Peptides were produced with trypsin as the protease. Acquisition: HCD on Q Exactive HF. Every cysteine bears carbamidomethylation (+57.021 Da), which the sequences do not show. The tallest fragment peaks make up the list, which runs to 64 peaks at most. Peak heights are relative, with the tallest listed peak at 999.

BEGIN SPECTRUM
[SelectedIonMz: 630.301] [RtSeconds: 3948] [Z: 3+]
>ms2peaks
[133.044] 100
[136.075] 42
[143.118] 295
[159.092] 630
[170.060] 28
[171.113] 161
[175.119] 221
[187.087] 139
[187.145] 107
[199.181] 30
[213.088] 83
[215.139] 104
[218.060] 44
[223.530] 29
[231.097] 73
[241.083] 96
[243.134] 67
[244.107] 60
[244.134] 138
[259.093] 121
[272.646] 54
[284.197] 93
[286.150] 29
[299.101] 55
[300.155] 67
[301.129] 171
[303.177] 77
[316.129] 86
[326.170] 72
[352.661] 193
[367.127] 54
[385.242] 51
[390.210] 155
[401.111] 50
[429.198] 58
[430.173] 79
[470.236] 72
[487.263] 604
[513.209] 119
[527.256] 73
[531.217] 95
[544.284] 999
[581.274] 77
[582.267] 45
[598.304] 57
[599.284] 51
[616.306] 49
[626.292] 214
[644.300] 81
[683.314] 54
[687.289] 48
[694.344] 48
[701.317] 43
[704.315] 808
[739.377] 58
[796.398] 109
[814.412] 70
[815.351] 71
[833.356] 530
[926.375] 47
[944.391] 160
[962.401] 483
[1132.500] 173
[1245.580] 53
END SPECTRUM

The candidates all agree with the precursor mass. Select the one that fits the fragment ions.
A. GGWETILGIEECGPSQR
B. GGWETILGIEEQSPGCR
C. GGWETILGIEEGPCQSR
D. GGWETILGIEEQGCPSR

Option A, GGWETILGIEECGPSQR.

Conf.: confident
Labelled peaks: 133.044 Imm-C(cam), 143.118 internal LG-CO, 159.092 Imm-W, 171.113 internal LG, 175.119 y(1), 187.145 internal TI-CO, 213.088 internal ET-H2O, 215.139 internal TI, 218.060 internal CG, 231.097 internal ET, 241.083 internal EE-H2O, 243.134 internal IE, 244.107 internal GW, 244.134 y(4)++, 259.093 internal EE, 272.646 y(5)++, 284.197 internal ILG, 286.150 y(2)-NH3, 300.155 internal GIE, 301.129 b(3), 303.177 y(2), 316.129 internal WE, 352.661 y(6)++, 385.242 internal TILG, 390.210 y(3), 429.198 internal GIEE, 430.173 b(4), 470.236 y(4)-NH3, 487.263 y(4), 513.209 b(5)-H2O, 527.256 y(5)-NH3, 531.217 b(5), 544.284 y(5), 616.306 a(6), 626.292 b(6)-H2O, 644.300 b(6), 687.289 y(6)-NH3, 704.315 y(6), 739.377 b(7)-H2O, 796.398 b(8)-H2O, 814.412 b(8), 815.351 y(7)-H2O, 833.356 y(7), 944.391 y(8)-H2O, 962.401 y(8), 1132.500 y(10), 1245.580 y(11)